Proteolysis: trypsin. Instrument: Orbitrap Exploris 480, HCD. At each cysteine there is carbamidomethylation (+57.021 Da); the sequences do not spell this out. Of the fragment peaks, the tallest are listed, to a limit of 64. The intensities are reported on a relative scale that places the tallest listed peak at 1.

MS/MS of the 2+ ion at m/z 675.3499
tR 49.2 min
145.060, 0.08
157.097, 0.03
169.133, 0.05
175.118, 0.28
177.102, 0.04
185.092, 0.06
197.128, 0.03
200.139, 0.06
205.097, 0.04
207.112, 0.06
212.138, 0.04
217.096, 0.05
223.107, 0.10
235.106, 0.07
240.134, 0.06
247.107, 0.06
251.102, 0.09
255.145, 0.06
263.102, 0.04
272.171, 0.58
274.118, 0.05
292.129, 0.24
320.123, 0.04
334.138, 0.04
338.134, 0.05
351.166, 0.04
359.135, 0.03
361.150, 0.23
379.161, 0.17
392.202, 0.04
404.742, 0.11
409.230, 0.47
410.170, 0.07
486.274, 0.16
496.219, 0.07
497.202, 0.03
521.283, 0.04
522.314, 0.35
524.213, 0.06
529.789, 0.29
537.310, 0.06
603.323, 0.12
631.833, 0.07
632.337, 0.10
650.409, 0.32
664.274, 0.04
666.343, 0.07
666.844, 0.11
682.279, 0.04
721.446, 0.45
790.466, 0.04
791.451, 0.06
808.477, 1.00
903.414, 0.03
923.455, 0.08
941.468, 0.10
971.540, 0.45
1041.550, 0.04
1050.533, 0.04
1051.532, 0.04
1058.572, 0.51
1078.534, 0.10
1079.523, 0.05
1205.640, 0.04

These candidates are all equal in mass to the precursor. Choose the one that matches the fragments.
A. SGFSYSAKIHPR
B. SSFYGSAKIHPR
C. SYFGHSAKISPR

Answer: A

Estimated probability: 99%
Annotated peaks: 175.118 (y1), 272.171 (y2), 409.230 (y3), 522.314 (y4), 650.409 (y5), 721.446 (y6), 808.477 (y7), 404.742 (y7^2), 971.540 (y8), 486.274 (y8^2), 1058.572 (y9), 529.789 (y9^2), 1205.640 (y10), 603.323 (y10^2), 631.833 (y11^2), 145.060 (b2), 292.129 (b3), 379.161 (b4), 941.468 (b9), 1078.534 (b10), 255.145 (y2-17), 392.202 (y3-17), 790.466 (y7-18), 791.451 (y7-17), 1041.550 (y9-17), 274.118 (b3-18), 361.150 (b4-18), 524.213 (b5-18), 682.279 (b7-18), 923.455 (b9-18), 351.166 (a4), 1050.533 (a10), 666.343 (p-18^2), 177.102 (int. GF-28), 200.139 (int. AK), 205.097 (int. GF), 207.112 (int. FS-28), 217.096 (int. FS-18), 223.107 (int. SY-28), 235.106 (int. FS), 251.102 (int. SY), 320.123 (int. SYS-18), 338.134 (int. SYS), 632.337 (y11^2+i), 1051.532 (a10+i)